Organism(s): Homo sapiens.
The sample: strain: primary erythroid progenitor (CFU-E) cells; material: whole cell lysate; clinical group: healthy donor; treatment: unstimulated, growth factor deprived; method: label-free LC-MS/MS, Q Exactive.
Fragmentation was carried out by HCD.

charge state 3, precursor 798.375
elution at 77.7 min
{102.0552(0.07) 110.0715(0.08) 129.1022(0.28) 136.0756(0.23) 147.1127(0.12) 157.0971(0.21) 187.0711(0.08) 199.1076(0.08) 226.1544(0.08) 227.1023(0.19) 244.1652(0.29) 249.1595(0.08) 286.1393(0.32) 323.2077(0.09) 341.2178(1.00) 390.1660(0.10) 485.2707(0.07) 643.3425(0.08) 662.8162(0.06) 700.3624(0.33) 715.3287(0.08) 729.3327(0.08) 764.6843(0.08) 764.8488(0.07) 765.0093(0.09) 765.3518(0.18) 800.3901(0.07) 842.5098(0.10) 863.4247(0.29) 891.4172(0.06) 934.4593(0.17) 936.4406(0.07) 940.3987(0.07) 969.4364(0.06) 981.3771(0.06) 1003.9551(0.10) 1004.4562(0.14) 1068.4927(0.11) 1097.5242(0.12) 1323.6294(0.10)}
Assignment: (+42.01)-EVC(+57.02)HITC(+57.02)KPEYAYGSAGSPPK
Estimated confidence: 0.90
Modifications: acetylation on the N-terminus, carbamidomethylation on C3 and carbamidomethylation on C7
Theoretical neutral mass: 2392.0828 Da
Intensity explained: 63%
From protein: Peptidyl-prolyl cis-trans isomerase FKBP4 (FKBP4, Q02790)
Residues: 101-121
Species: Homo sapiens
Peaks accounted for: {"y1 +K": 147.1127, "y2 +P": 244.1652, "y3 +P": 341.2178, "y5 +GS": 485.2707, "y7 +SA": 643.3425, "y8 +G": 700.3624, "y9 +Y": 863.4247, "y10 +A": 934.4593, "y11 +Y": 1097.5242, "y13 +PE": 1323.6294, "y1-H2O": 129.1022, "y2-H2O": 226.1544, "y3-H2O": 323.2077, "internal-PE-CO": 199.1076, "internal-PE": 227.1023, "internal-PEY": 390.1660, "Imm-E": 102.0552, "Imm-H": 110.0715, "Imm-Y": 136.0756}